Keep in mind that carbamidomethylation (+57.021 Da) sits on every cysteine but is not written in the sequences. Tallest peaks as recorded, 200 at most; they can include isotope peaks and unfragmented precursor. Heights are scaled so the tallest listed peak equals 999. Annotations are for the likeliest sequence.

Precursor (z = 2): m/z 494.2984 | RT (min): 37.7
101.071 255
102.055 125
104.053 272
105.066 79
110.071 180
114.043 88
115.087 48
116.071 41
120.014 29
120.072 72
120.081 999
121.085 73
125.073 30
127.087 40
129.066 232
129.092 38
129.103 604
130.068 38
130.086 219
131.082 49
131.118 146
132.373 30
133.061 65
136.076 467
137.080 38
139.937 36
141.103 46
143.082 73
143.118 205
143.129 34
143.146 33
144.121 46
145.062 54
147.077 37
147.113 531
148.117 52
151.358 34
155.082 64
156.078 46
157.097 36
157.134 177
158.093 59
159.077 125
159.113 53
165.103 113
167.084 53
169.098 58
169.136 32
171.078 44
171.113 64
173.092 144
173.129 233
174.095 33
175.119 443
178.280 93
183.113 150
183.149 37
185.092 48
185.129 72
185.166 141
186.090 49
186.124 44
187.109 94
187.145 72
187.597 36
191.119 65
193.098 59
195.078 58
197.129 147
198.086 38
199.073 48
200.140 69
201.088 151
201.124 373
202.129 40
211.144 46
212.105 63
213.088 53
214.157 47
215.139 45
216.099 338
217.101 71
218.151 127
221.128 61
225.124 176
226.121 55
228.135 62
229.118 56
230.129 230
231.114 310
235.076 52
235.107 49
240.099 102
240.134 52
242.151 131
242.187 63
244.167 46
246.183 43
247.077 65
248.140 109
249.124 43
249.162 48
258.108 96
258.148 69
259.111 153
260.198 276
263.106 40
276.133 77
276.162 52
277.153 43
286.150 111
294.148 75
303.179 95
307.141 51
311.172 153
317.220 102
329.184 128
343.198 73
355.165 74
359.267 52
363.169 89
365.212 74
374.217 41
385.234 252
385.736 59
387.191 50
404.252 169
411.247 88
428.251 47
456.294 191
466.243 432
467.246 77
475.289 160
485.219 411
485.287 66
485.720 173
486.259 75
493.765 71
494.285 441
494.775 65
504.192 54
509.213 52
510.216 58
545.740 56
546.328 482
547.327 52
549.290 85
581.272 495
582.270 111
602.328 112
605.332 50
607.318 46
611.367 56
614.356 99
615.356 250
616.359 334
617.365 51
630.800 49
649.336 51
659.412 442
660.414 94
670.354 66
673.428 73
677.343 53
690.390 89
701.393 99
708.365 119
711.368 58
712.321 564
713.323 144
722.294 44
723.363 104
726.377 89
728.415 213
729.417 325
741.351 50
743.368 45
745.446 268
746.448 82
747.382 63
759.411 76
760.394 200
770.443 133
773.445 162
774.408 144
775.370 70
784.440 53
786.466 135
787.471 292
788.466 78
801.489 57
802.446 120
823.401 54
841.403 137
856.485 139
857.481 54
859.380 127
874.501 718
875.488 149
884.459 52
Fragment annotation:
m/z 101.071: imm. Q
m/z 129.103: y1-H2O
m/z 130.086: y1-NH3
m/z 147.113: y1
m/z 148.117: y1 isotope
m/z 173.129: a2
m/z 183.113: b2-H2O
m/z 198.086: int ASG-H2O
m/z 201.124: b2
m/z 202.129: b2 isotope
m/z 216.099: int ASG
m/z 217.101: int ASG isotope
m/z 240.134: int SGL-H2O
m/z 242.187: y2-H2O
m/z 258.148: int SGL
m/z 260.198: y2
m/z 311.172: b3-H2O
m/z 317.220: y3
m/z 329.184: b3
m/z 343.198: int LAAS
m/z 385.234: y8-H2O^2
m/z 385.736: y8-H2O^2 isotope
m/z 404.252: y4
m/z 475.289: y5
m/z 546.328: y6
m/z 547.327: y6 isotope
m/z 659.412: y7
m/z 660.414: y7 isotope
m/z 711.368: b8-NH3
m/z 770.443: y8-NH3
m/z 787.471: y8
m/z 856.485: y9-H2O
m/z 874.501: y9
Proposed peptide: ISQLAASGLK (prob. 99%)
PTMs: none
Calculated mass: 986.5760 Da
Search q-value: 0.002
Measured neutral mass: 986.582 Da

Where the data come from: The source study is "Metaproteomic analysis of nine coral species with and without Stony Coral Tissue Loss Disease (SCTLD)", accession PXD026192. Digestion of the proteins employed trypsin. Instrument: Orbitrap Fusion Lumos.